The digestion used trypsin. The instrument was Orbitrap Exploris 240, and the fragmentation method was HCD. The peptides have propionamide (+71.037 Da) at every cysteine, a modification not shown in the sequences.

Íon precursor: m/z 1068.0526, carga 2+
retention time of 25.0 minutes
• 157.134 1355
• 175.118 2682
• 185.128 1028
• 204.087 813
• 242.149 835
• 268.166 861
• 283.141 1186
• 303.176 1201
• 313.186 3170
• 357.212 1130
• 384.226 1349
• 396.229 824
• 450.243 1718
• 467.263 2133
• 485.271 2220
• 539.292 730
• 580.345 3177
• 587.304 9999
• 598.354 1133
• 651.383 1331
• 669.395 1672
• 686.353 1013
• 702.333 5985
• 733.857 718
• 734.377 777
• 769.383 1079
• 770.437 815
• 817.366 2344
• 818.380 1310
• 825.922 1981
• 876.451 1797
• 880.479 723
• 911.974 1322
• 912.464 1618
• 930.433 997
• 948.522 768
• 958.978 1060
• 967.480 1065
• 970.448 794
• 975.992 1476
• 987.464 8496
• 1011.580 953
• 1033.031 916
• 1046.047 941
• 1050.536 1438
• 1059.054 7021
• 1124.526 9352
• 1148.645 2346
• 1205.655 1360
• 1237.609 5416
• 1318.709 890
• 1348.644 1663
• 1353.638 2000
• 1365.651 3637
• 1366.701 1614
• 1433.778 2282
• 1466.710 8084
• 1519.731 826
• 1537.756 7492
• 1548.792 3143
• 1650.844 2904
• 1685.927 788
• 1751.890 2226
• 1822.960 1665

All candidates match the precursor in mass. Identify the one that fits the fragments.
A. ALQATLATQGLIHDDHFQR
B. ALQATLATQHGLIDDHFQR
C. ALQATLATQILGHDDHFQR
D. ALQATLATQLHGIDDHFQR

Answer: D (ALQATLATQLHGIDDHFQR). b and y ions that find a matching peak: 27 for A, 29 for B, 29 for C and 33 for D.

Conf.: 0.99
Peak assignments: 157.134 is a(2), 175.118 is y(1), 185.128 is b(2), 242.149 is internal-LQ, 303.176 is y(2), 313.186 is b(3), 357.212 is internal-ATLA, 384.226 is b(4), 450.243 is y(3), 467.263 is b(5)-18, 485.271 is b(5), 580.345 is b(6)-18, 587.304 is y(4), 598.354 is b(6), 651.383 is b(7)-18, 669.395 is b(7), 702.333 is y(5), 733.857 is y(12)(2+), 769.383 is y(13)(2+), 770.437 is b(8), 817.366 is y(6), 825.922 is y(14)(2+), 876.451 is y(15)(2+), 880.479 is b(9)-18, 911.974 is y(16)(2+), 930.433 is y(7), 967.480 is y(17)-17(2+), 970.448 is y(8)-17, 975.992 is y(17)(2+), 987.464 is y(8), 1011.580 is b(10), 1059.054 is precursor-18(2+), 1124.526 is y(9), 1148.645 is b(11), 1205.655 is b(12), 1237.609 is y(10), 1348.644 is y(11)-17, 1365.651 is y(11), 1433.778 is b(14), 1466.710 is y(12), 1519.731 is y(13)-18, 1537.756 is y(13), 1548.792 is b(15), 1650.844 is y(14), 1751.890 is y(15)